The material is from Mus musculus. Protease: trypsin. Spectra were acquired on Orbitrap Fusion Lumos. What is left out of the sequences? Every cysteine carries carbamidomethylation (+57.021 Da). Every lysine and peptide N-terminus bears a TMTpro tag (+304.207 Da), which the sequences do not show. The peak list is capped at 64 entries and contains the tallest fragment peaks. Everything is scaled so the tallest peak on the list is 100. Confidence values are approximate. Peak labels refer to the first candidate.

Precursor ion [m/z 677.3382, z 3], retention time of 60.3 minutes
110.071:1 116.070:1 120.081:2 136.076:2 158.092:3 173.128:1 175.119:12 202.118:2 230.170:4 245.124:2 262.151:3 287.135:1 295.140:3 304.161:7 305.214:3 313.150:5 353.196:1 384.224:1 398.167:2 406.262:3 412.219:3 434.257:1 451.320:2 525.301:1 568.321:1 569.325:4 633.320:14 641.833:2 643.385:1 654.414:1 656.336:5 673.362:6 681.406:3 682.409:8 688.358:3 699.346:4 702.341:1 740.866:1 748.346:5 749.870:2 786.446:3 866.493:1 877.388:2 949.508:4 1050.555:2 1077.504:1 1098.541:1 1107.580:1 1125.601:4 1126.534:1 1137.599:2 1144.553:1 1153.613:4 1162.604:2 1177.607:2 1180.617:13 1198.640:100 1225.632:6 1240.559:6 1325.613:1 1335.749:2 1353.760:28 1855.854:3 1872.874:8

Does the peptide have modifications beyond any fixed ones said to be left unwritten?
Yes. Present: deamidation on N9.

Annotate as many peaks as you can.
175.12 (y1); 304.16 (y2); 633.32 (y5); 748.35 (y6); 877.39 (y7); 1077.50 (y9); 1325.61 (y11); 434.26 (b1); 353.20 (b3++); 1153.61 (b7); 641.83 (b8++); 699.35 (b9++); 749.87 (b10++); 158.09 (y1-NH3); 287.14 (y2-NH3); 688.36 (b3-NH3); 740.87 (b10-H2O++); 406.26 (a1); 120.08 (F immonium); 305.21 (intact tag)

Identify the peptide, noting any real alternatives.
ERDFTSLEN(+0.98)TVEER (firm, 99%)

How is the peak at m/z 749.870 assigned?
m/z 749.870 is b10++: the first 10 residues (ERDFTSLENT), charge 2+.